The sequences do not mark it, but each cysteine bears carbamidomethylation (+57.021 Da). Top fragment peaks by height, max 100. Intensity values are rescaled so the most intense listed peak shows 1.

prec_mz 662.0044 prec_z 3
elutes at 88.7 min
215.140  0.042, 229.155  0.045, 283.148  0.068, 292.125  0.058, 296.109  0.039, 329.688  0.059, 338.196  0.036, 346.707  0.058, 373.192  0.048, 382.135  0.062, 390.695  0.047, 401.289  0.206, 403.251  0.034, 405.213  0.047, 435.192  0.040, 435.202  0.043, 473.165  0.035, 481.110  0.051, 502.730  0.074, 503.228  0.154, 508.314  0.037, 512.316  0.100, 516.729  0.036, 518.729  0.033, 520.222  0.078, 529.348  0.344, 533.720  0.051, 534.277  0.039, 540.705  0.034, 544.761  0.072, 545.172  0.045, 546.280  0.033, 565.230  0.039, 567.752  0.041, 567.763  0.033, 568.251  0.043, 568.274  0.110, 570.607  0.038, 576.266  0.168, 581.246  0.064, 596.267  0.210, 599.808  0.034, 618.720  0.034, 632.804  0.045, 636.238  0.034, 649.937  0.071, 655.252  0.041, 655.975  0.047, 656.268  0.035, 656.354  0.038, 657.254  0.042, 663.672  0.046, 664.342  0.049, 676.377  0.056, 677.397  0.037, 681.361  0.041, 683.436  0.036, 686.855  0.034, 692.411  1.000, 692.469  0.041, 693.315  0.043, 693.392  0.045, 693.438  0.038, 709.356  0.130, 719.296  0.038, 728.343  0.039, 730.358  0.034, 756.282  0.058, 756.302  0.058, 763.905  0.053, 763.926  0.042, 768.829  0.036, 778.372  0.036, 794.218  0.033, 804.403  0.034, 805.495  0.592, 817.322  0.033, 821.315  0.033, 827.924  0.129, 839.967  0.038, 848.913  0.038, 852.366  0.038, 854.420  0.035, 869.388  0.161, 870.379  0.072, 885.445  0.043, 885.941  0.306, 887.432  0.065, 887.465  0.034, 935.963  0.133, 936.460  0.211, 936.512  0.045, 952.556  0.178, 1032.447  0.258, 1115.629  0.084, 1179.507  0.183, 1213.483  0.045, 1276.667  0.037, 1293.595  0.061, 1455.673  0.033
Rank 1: LTDEHICYFLYQILR
Confidence in the match: 99%
Alternative assignments: none in contention
Monoisotopic mass: 1982.9924 Da
Error: -0.5 ppm
Backbone bonds with an ion: 12 of 14
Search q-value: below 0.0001
Order taken from the database: E4-H5, L14-R15
Peaks accounted for: 692.411: y5, 805.495: y6, 529.348: y4, 1032.447: b8, 936.460: y14²⁺ iso1, 596.267: b5, 401.289: y3, 1179.507: b9, 952.556: y7, 869.388: b7, 935.963: y14²⁺, 709.356: b6, 827.924: y12²⁺, 568.274: a5, 512.316: y4-NH3, 1115.629: y8, 581.246: b9-H2O²⁺, 382.135: int DEH, 346.707: y5²⁺, 405.213: int LYQ, 885.445: y13²⁺, 215.140: b2, 681.361: a6, 435.192: b7²⁺, 728.343: b11²⁺, 848.913: b13²⁺, 338.196: y5-NH3²⁺, 516.729: b8²⁺, 403.251: y6²⁺, 1455.673: b11

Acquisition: This sample is of Adineta vaga origin. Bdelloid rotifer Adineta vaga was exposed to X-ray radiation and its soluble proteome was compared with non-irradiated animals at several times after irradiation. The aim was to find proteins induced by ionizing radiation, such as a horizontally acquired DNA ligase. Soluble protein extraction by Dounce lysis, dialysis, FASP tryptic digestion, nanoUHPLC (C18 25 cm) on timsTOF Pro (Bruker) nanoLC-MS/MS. Experimental condition: material: whole animal soluble protein extract. Digestion enzyme: trypsin. MS instrument: timsTOF Pro.